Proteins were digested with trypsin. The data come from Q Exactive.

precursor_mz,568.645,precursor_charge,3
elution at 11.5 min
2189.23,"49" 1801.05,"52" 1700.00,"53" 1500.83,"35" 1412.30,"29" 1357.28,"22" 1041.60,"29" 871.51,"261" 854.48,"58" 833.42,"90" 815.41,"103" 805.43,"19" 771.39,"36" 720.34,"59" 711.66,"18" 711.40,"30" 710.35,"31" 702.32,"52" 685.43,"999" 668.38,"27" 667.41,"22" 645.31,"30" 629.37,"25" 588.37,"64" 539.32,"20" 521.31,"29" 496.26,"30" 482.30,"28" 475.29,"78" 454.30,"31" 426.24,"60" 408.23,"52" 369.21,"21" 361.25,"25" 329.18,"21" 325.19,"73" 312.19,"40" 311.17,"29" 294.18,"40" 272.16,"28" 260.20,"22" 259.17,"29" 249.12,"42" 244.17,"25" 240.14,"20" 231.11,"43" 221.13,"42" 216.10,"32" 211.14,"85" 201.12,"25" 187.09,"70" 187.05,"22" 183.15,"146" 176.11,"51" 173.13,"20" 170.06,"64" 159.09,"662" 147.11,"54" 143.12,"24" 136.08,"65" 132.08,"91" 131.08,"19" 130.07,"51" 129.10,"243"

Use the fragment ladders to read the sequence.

The precursor ion (m/z 568.645, charge 3+) has a neutral mass of 1702.913 Da.

The y ions, taken from the C-terminus, build up from water plus a proton (19.018):
y1 147.11: +128.09 = K
y2 260.20: +113.09 = L/I
y3 361.25: +101.05 = T
y4 475.29: +114.04 = N
y5 588.37: +113.08 = L/I
y6 685.43: +97.06 = P
y7 871.51: +186.08 = W
y9 1041.60: +170.09 = possibly A + V, or G + L/I
Last y -> MH+ (whole peptide): 662.32 = a gap, left open

b ions: N-terminus first, starting mass one proton (1.007):
b2 249.12: +248.11 = possibly F + T
b(n) 720.34: +471.22 = a gap, left open
b(n) 833.42: +113.08 = L/I

The complement of y 1041.60 lies 414.21 from b 249.12: a gap, left open
The complement of y 1041.60 lies 57.01 from b 720.34: G

Putting the steps together: <248.11><414.21>GLWPLNTLK. This is not a full sequence. L is written for L/I.

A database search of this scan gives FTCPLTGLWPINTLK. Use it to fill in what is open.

248.11 Da is FT, whose residues add up to 248.116.
414.21 Da is CPLT, whose residues add up to 414.194.
Peptide mass: 1702.912 Da (calculated).

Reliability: firm, 99%
What each peak is: {"129.10": "y1-H2O", "147.11": "y1", "159.09": "immonium W", "183.15": "int(PL-CO)", "211.14": "int(PL)", "216.10": "int(NT)", "221.13": "a2", "231.11": "b2-H2O", "249.12": "b2", "260.20": "y2", "272.16": "int(LTG)", "294.18": "int(PLT-H2O)", "311.17": "int(INT-H2O)", "312.19": "int(PLT)", "325.19": "int(PIN)", "329.18": "int(INT)", "361.25": "y3", "369.21": "int(PLTG)", "426.24": "int(PINT)", "475.29": "y4", "482.30": "int(PLTGL)", "521.31": "y9^2+", "539.32": "int(PINTL)", "588.37": "y5", "645.31": "b6-H2O", "667.41": "y6-H2O", "668.38": "int(PLTGLW)", "685.43": "y6", "720.34": "b7", "805.43": "a8", "815.41": "b8-H2O", "833.42": "b8", "854.48": "y7-NH3", "871.51": "y7", "1041.60": "y9"}